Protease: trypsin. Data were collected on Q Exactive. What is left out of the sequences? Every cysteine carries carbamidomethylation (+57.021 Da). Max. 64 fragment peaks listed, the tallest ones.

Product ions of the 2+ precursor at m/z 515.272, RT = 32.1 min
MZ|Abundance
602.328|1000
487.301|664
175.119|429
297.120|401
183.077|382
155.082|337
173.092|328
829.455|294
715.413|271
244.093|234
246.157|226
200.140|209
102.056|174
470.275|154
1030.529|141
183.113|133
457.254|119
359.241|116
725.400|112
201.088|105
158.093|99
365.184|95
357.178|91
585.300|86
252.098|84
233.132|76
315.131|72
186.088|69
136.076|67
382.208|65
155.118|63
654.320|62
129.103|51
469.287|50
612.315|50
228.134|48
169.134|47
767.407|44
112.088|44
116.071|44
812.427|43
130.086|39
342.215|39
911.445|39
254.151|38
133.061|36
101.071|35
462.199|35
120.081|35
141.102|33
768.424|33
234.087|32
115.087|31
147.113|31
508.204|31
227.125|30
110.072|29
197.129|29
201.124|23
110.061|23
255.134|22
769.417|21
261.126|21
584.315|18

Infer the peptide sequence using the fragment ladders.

For precursor m/z 515.272 and charge 2+: neutral mass 1028.529 Da.

y ions: C-terminus first, starting mass water plus a proton (19.018):
y1 175.119: +156.101 = R
y2 246.157: +71.038 = A
y3 359.241: +113.084 = L/I
y4 487.301: +128.060 = Q
y5 602.328: +115.027 = D
y6 715.413: +113.085 = L/I
y7 829.455: +114.042 = N
MH+ - last y ion: 200.08 = a mass that would fit A + E

b-ion ladder, read starting at the N-terminus, from a single proton (1.007):
b2 201.088: +200.081 = a mass that would fit A + E
b3 315.131: +114.043 = N

These singly charged ions give only part of the sequence: [200.081 Da]NLDQLAR. I and L are not distinguished.

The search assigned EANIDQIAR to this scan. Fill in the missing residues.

200.081 Da is EA, whose residues add up to 200.080.
Peptide mass: 1028.525 Da (calculated).

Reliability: 0.99
Interpreted peaks: 101.07 (immonium Q); 102.06 (a1); 112.09 (immonium R-NH3); 158.09 (y1-NH3); 173.09 (a2); 175.12 (y1); 183.08 (b2-H2O); 186.09 (int AN); 200.14 (int NI-CO); 201.09 (b2); 228.13 (int NI); 244.09 (int DQ); 246.16 (y2); 297.12 (b3-H2O); 315.13 (b3); 342.22 (y3-NH3); 357.18 (int IDQ); 359.24 (y3); 469.29 (y4-H2O); 470.28 (y4-NH3); 487.30 (y4); 584.32 (y5-H2O); 585.30 (y5-NH3); 602.33 (y5); 715.41 (y6); 812.43 (y7-NH3); 829.46 (y7)